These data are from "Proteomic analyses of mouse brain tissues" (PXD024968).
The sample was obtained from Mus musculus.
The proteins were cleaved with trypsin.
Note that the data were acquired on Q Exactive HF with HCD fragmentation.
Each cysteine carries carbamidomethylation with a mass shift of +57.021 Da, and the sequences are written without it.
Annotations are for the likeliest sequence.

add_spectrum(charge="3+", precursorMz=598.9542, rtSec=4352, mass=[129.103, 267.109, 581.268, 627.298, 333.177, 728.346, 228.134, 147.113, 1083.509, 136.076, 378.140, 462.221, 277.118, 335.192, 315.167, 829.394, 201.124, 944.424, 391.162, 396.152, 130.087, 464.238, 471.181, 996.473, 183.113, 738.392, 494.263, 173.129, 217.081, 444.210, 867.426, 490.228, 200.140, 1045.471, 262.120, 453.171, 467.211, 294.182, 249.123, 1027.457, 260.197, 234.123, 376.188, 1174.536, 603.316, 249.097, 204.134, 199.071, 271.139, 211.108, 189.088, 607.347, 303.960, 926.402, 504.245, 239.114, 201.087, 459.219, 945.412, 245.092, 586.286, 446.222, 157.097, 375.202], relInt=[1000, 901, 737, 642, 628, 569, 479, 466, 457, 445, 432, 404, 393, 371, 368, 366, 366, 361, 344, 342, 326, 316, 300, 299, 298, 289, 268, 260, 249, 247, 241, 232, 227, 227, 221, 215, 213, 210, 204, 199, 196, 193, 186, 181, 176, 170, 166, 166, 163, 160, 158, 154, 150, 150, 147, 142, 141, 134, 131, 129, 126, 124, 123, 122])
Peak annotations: y1 +K at 147.113 | y3 +ST at 335.192 | y4 +E at 464.238 | y5 +Y at 627.298 | y6 +T at 728.346 | y7 +T at 829.394 | y8 +D at 944.424 | y9 +T at 1045.471 | b2 +IN at 228.134 | b3 +F at 375.202 | b4 +E at 504.245 | b5 +V at 603.316 | y1-18 at 129.103 | y1-17 at 130.087 | y4-18 at 446.222 | y8-18 at 926.402 | y9-18 at 1027.457 | y10-18 at 1174.536 | b2-17 at 211.108 | b5-17 at 586.286 | a2 at 200.140 | int FEV at 376.188 | int NFE at 391.162 | int NFEV at 490.228 | immonium Y at 136.076
Proposed peptide: INFEVFTDTTYESTK (prob. 99%)
Modifications: none | Calculated mass: 1793.8360 Da | Mass error: +2.7 ppm | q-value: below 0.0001 | Protein match: Myosin-binding protein C, fast-type (Mybpc2, Q5XKE0) | Residues: 683-697 | Species: Mus musculus | Neutral mass: 1793.841 Da | Order not shown by the fragments: I1-N2, S13-T14